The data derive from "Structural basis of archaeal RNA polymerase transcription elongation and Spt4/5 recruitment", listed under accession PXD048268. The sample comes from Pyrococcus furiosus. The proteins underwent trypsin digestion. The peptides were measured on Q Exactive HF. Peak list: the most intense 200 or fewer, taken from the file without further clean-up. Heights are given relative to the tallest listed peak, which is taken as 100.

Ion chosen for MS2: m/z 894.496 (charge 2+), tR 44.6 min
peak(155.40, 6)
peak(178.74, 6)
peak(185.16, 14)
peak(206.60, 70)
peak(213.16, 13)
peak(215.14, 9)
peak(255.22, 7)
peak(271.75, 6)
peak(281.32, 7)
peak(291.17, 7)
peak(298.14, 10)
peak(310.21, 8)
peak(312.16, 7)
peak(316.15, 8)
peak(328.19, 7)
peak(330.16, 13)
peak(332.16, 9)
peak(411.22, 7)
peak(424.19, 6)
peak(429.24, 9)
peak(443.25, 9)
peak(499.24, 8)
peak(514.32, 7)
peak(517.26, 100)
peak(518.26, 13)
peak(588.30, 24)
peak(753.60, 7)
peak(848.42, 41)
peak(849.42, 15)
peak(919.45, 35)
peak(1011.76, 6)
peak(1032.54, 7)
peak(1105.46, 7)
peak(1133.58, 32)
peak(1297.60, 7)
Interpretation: LVDTLITLAPYAPEGSK - 0.99
Calculated monoisotopic mass: 1786.9717 Da
Share of listed intensity explained: 68%
Cleavages seen: 10 of 16
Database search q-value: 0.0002
From protein: Uncharacterized protein (PFDSM3638_02810, A0A5C0XNQ3)
Location: 34-50
Measured neutral mass: 1786.977 Da
Order not fixed by the main ion series: L1-V2, P10-Y11, P13-E14, G15-K17
Annotated peaks: 185.16: a2, 213.16: b2, 215.14: TL internal, 291.17: y3, 298.14: APE internal, 316.15: VDT internal, 328.19: b3, 332.16: APY internal, 411.22: b4-18, 429.24: b4, 443.25: DTLI internal, 517.26: y5, 518.26: y5 iso1, 588.30: y6, 848.42: y8, 849.42: y8 iso1, 919.45: y9, 1032.54: y10, 1133.58: y11